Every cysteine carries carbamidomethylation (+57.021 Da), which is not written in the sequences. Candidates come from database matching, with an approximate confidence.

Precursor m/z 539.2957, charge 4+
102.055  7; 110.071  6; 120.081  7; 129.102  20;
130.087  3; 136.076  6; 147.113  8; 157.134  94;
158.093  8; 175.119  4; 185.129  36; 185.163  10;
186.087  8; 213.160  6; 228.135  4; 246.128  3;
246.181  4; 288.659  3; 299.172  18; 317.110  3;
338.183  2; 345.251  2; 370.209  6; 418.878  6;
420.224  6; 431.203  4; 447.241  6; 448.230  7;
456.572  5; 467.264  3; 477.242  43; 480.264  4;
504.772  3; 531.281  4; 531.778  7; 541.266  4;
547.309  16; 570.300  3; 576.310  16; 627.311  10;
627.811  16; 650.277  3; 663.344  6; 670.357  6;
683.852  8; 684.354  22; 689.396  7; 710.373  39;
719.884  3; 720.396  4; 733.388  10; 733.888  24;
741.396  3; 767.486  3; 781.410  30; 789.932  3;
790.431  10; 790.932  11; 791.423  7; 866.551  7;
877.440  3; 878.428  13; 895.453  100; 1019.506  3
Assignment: DAKIDKSQVH(+15.99)EVVLVGGSTR - 0.30
Annotated peaks:
102.055,E immonium
110.071,H immonium
158.093,y1-NH3
175.119,y1
288.659,y6(2+)
420.224,y4
477.242,y5
576.310,y6
683.852,b12(2+)
689.396,y7
733.388,b13(2+)
733.888,y14-NH3(2+)
781.410,b14-NH3(2+)
789.932,b14(2+)

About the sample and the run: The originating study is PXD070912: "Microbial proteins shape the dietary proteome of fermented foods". Sample conditions: material: tempeh; extract: SDS lysate, S-Trap tryptic peptides. Proteolysis: trypsin. Note that the data were acquired on Orbitrap Exploris 480 with HCD fragmentation.